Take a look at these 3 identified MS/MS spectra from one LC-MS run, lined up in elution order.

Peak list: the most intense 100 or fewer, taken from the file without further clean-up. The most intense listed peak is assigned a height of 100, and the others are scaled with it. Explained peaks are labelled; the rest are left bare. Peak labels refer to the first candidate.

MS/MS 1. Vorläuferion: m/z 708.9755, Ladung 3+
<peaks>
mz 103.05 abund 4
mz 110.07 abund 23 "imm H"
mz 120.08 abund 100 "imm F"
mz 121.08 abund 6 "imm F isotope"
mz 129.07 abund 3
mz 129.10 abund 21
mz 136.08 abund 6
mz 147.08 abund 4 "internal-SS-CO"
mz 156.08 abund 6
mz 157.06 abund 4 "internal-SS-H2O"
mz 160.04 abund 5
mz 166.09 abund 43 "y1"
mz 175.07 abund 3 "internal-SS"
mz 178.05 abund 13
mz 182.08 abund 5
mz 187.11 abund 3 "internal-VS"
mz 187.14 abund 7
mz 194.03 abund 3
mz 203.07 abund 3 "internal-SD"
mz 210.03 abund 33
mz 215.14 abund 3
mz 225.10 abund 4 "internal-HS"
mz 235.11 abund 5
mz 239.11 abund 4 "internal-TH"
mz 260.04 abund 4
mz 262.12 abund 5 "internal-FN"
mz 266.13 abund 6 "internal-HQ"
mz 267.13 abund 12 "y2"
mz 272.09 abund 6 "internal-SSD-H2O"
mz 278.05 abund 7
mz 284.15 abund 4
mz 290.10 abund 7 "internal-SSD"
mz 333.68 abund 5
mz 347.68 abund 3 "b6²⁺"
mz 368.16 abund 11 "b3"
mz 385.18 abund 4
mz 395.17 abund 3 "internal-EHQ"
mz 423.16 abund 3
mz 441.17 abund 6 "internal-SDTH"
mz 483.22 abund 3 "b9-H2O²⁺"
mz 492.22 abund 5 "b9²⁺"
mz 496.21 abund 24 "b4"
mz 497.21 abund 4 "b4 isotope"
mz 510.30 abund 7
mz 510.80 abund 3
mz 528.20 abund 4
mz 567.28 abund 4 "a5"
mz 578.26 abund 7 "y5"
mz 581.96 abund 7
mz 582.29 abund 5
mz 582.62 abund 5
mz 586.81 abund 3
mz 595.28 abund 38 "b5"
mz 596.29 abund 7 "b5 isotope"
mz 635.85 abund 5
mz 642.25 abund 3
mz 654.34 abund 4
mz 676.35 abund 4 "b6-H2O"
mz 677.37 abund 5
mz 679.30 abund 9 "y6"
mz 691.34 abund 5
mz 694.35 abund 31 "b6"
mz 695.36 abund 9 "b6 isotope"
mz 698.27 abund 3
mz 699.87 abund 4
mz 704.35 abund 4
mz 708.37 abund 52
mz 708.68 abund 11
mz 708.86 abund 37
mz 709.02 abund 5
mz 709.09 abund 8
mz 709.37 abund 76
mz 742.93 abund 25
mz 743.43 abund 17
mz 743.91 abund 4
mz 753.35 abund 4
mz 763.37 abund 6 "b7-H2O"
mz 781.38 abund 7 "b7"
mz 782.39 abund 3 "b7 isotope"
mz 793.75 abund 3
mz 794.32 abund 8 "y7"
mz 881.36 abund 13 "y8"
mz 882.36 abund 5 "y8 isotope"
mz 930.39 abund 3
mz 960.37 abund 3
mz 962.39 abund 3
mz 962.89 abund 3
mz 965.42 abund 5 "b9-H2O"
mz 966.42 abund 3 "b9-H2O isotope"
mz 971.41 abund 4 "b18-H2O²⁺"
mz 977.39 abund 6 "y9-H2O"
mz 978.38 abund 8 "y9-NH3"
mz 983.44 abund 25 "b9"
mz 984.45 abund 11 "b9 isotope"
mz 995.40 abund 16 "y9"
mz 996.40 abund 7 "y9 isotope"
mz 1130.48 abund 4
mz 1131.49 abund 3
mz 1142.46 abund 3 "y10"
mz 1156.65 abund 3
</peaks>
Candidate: TEHQVVSSDFNSDTHSSTF
Reliability: 99%
Chemical formula: C89H129N25O36; From protein: Glyceraldehyde-3-phosphate dehydrogenase (GAPDH, P04406); Location: 277-295; Organism: Homo sapiens; Residues whose order the peaks leave open: T1-H3, S8-D9, H15-S17

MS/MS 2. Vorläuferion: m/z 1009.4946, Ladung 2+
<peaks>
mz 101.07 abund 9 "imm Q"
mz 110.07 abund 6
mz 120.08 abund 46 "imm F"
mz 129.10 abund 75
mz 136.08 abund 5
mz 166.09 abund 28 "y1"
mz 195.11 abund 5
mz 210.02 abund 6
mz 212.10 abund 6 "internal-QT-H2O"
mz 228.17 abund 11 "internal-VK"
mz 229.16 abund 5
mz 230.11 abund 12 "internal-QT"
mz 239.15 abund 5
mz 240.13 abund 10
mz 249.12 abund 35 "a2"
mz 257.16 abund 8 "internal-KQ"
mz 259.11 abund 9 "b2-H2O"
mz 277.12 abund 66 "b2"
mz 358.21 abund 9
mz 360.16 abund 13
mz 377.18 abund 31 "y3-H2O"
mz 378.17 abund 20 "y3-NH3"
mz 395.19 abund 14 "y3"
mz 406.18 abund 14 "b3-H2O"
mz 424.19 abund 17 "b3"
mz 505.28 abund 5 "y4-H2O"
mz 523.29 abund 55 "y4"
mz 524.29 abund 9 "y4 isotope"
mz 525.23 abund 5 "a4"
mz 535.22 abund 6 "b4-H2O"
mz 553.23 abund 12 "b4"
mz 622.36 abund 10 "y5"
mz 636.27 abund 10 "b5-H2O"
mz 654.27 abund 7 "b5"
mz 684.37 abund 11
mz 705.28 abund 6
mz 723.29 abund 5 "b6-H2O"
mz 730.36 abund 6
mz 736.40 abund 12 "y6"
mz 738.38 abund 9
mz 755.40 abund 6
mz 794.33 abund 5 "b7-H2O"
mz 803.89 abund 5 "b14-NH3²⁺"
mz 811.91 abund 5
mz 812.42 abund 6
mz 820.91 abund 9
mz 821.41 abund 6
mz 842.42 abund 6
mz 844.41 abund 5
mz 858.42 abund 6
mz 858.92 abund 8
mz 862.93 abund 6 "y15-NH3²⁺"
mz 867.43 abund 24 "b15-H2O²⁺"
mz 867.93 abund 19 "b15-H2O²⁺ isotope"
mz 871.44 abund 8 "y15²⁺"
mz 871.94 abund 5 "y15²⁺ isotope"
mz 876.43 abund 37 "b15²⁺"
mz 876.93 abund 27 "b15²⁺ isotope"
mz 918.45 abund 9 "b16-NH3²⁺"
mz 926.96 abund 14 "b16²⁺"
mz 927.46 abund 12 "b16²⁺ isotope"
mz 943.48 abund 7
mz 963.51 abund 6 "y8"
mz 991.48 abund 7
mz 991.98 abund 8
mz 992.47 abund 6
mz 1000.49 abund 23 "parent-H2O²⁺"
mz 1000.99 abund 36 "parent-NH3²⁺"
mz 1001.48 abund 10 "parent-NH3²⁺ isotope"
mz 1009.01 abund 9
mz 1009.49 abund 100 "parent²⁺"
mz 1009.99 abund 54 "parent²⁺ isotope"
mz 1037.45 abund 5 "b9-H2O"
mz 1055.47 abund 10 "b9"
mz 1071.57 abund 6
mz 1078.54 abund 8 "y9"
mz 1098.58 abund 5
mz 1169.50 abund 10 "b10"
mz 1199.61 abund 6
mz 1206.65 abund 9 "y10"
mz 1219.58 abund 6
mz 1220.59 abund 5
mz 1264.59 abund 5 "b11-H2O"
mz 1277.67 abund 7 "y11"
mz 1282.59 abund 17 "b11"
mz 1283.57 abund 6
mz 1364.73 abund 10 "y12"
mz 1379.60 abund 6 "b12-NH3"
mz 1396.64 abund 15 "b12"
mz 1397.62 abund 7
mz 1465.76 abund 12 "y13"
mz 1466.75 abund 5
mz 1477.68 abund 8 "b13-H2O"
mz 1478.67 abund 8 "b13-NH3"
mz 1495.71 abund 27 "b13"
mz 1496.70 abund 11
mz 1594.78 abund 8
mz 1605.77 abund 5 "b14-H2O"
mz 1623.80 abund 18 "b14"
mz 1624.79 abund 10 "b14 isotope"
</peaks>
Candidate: EFFETSAKDNINVKQTF
Reliability: 99%
Chemical formula: C91H136N22O30; From protein: Ras-related protein Rab-3C (RAB3C, Q96E17); Location: 168-184; Organism: Homo sapiens; Residues whose order the peaks leave open: E1-F2

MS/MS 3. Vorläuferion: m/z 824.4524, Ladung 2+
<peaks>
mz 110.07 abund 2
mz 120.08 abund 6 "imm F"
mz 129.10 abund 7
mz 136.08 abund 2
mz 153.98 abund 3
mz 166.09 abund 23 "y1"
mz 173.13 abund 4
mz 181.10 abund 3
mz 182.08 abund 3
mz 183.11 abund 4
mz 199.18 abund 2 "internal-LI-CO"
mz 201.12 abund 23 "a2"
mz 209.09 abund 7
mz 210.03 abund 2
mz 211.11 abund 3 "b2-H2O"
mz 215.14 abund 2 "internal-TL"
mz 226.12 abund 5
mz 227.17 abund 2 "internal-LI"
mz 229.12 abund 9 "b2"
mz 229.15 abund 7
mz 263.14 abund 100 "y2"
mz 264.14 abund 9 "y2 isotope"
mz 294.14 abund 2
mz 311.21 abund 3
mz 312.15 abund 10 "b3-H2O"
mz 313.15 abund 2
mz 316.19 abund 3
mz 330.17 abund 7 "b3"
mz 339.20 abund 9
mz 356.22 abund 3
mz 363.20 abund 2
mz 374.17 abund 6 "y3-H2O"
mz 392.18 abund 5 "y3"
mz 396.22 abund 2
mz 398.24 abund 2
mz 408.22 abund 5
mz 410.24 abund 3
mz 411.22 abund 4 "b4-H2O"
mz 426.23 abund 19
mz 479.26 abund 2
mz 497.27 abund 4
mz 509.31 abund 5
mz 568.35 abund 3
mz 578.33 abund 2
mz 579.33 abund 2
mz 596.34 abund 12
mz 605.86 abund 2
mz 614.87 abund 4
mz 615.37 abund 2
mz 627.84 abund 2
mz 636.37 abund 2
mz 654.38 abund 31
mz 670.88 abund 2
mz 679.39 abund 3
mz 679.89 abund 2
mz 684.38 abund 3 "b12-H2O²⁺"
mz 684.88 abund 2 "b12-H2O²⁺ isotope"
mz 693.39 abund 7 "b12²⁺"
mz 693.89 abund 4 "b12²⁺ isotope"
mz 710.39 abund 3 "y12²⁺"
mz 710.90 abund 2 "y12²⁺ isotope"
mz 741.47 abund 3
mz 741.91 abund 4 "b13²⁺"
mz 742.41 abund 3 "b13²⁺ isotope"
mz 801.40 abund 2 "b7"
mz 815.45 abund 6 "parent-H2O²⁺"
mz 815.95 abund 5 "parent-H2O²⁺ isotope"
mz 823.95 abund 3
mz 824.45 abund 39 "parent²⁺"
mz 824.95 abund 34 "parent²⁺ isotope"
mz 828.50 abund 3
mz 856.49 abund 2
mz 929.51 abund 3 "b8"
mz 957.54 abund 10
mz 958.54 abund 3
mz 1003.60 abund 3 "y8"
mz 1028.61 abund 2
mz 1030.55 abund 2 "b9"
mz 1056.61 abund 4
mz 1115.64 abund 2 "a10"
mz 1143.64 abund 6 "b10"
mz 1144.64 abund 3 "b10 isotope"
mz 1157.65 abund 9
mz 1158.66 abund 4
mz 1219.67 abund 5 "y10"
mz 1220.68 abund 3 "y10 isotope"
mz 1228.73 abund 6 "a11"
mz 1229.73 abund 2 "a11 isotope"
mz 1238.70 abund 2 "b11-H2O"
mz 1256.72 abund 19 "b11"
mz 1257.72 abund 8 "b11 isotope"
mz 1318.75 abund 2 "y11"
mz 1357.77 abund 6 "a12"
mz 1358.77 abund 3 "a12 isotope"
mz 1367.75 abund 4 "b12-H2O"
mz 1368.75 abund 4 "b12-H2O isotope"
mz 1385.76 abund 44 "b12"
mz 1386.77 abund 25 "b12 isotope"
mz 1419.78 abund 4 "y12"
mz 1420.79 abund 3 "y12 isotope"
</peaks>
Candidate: EVTVTDRKTLIEPF
Reliability: 99%
Chemical formula: C74H122N18O24; From protein: NF-kappa-B inhibitor-interacting Ras-like protein 1 (NKIRAS1, Q9NYS0); Location: 148-161; Organism: Homo sapiens; Residues whose order the peaks leave open: E1-V2, T5-D6

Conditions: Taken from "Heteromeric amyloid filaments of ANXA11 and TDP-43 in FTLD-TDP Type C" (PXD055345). The specimen is from Homo sapiens. Enzyme used for proteolysis: chymotrypsin. Instrument used: Q Exactive Plus. Fragmentation used: HCD.